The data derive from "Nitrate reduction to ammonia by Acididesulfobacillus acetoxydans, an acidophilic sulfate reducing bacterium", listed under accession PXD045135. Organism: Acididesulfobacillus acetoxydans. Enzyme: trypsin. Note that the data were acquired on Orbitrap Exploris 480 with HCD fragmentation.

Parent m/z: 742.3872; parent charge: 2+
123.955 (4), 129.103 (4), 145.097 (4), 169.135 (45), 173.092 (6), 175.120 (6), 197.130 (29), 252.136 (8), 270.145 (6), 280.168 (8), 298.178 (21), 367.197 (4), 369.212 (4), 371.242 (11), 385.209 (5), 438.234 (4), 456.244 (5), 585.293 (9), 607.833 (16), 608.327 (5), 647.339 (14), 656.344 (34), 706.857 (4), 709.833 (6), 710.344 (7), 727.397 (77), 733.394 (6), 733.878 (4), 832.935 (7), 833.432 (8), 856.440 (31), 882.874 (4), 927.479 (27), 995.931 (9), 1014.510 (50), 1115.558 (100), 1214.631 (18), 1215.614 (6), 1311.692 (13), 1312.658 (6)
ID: ATPVTSAEPQMPVR
Est. probability: 0.99
PTMs: none; Chemical formula: C63H106N18O21S; Theoretical neutral mass: 1482.7501 Da; Intensity explained: 83%; Cleavages seen: 9 of 13; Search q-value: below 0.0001; Precursor neutral mass: 1482.760 Da
Matched peaks:
- 1115.558: y10
- 727.397: y6
- 1014.510: y9
- 169.135: internal PV-CO
- 656.344: y12^2+
- 856.440: y7
- 197.130: internal PV
- 927.479: y8
- 298.178: internal TPV
- 1214.631: y11
- 647.339: y12-H2O^2+
- 1311.692: y12
- 371.242: y3
- 585.293: internal PVTSAE
- 252.136: b3-H2O
- 280.168: internal TPV-H2O
- 175.120: y1
- 173.092: b2
- 270.145: b3
- 385.209: internal PVTS
- 145.097: a2
- 369.212: b4
- 733.878: precursor-NH3^2+